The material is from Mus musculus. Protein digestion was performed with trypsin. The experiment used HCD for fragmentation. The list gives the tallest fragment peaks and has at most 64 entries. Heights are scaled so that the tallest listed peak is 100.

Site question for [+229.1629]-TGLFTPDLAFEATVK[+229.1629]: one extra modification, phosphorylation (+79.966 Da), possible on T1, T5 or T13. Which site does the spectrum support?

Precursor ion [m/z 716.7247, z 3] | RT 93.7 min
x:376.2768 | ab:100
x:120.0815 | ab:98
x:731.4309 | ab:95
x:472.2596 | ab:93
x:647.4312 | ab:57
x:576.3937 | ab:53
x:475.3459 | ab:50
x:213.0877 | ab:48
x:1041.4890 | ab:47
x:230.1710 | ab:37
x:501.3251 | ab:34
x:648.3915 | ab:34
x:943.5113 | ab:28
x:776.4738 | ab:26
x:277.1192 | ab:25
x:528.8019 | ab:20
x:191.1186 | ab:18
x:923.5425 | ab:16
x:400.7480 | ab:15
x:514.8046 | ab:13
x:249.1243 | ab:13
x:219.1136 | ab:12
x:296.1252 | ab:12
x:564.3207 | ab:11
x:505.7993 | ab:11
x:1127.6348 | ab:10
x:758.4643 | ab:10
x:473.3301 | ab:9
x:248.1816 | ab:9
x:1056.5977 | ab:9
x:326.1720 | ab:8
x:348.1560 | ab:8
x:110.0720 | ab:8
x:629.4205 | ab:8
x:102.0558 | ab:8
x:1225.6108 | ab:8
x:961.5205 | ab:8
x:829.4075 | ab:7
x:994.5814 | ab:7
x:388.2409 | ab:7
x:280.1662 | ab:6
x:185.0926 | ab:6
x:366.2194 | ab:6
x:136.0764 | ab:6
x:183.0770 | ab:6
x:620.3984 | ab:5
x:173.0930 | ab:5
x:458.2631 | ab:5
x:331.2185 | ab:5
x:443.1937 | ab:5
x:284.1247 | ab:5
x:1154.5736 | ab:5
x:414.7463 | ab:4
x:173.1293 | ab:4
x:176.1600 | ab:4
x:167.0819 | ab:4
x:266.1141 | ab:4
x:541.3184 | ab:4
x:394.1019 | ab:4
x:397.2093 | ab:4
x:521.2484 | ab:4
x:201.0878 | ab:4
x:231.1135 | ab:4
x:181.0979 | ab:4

T5 carries the modification: [+229.1629]-TGLFT[+79.9663]PDLAFEATVK[+229.1629]. The modification must be on T5, not on T1, to fit b2 at 388.2409, b3 at 501.3251 and b4 at 648.3915. Judged by y3 at 576.3937, y4 at 647.4312 and b7 at 1041.4890, the fit is to T5 and not to T13.

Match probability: 0.99
Labelled peaks:
102.06,imm. E
120.08,imm. F
173.09,AT internal
183.08,EA-H2O internal
185.09,PD-CO internal
191.12,AF-CO internal
201.09,EA internal
213.09,PD internal
219.11,AF internal
230.17,cleaved tag
249.12,FE-CO internal
277.12,FE internal
326.17,PDL internal
331.22,b1
348.16,AFE internal
376.28,y1
388.24,b2
394.10,T[+79.9663]PD internal
397.21,PDLA internal
473.33,a3
475.35,y2
501.33,b3
576.39,y3
620.40,a4
629.42,y4-H2O
647.43,y4
648.39,b4
731.43,b5-H3PO4
758.46,y5-H2O
776.47,y5
829.41,b5
923.54,y6
943.51,b7-H3PO4
994.58,y7
1041.49,b7
1056.60,b8-H3PO4
1127.63,b9-H3PO4
1154.57,b8
1225.61,b9